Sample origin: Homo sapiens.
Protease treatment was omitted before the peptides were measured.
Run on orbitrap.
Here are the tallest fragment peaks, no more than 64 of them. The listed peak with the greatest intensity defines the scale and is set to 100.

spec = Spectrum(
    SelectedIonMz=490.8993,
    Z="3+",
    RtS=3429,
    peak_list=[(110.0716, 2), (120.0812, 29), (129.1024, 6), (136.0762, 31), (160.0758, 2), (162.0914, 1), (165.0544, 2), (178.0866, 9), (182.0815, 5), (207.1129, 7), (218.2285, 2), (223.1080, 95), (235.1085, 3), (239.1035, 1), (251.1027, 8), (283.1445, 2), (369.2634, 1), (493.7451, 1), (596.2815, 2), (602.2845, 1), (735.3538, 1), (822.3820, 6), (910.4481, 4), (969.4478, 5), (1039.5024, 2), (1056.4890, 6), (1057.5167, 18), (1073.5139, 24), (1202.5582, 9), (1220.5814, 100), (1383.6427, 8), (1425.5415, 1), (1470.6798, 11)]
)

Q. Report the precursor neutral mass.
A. Subtract 1.00728 from the m/z and multiply the result by 3: 1469.676 Da.

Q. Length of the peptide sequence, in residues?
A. The peptide has 12 residues.

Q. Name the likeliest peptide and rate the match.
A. SYFSFSRNRSGY 0.99

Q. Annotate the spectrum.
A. 182.0815 -> y1 | 239.1035 -> y2 | 596.2815 -> y5 | 493.7451 -> y8++ | 1073.5139 -> y9 | 1220.5814 -> y10 | 1383.6427 -> y11 | 251.1027 -> b2 | 735.3538 -> y6-NH3 | 822.3820 -> y7-NH3 | 969.4478 -> y8-NH3 | 1056.4890 -> y9-NH3 | 602.2845 -> y10-NH3++ | 223.1080 -> a2 | 1470.6798 -> precursor | 207.1129 -> internal-FS-CO | 235.1085 -> internal-FS | 120.0812 -> Imm-F | 136.0762 -> Imm-Y